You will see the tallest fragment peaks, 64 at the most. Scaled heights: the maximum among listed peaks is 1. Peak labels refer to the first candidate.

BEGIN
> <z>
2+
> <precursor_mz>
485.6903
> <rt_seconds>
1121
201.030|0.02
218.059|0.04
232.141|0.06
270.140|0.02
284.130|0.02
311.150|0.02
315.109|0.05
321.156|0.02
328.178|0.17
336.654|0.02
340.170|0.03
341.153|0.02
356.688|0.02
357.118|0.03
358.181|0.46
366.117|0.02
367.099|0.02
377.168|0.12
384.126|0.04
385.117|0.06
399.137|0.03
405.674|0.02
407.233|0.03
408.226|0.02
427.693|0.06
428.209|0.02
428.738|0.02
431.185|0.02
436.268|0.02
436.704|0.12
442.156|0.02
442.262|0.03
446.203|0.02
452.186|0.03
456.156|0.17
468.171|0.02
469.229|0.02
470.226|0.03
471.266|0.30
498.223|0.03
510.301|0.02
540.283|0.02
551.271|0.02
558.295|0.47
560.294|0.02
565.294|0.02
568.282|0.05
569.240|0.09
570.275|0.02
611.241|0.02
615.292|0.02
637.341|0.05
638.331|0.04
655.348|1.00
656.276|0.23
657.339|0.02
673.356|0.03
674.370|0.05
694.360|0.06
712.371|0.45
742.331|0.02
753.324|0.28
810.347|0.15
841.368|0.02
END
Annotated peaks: 232.141 y2, 399.137 y3, 456.156 y4, 569.240 y5, 656.276 y6, 753.324 y7, 377.168 y7++, 810.347 y8, 405.674 y8++, 218.059 b2, 315.109 b3, 358.181 y4-H3PO4, 471.266 y5-H3PO4, 558.295 y6-H3PO4, 655.348 y7-H3PO4, 328.178 y7-H3PO4++, 712.371 y8-H3PO4, 356.688 y8-H3PO4++, 436.704 precursor-H3PO4++
Potential peptides:
- C[+57.0215]GPSLGS[+79.9663]GR | 99%
PTMs: carbamidomethylation on C1 and phosphorylation on S7 | Chemical formula: C34H60N13O16PS | Precursor error: -8.1 ppm | Share of listed intensity explained: 78% | Backbone bonds with an ion: 7 of 8 | Protein: Prostaglandin E2 receptor EP2 subtype (PTGER2, P43116) | Residues: 234-242 | Measured neutral mass: 969.366 Da | Stretches of unproven order: G8-R9

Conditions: Sample species: Homo sapiens. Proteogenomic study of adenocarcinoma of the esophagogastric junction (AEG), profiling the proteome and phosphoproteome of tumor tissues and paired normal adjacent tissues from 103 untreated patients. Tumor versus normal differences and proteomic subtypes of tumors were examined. Digested with trypsin. Source instrument: autoflex.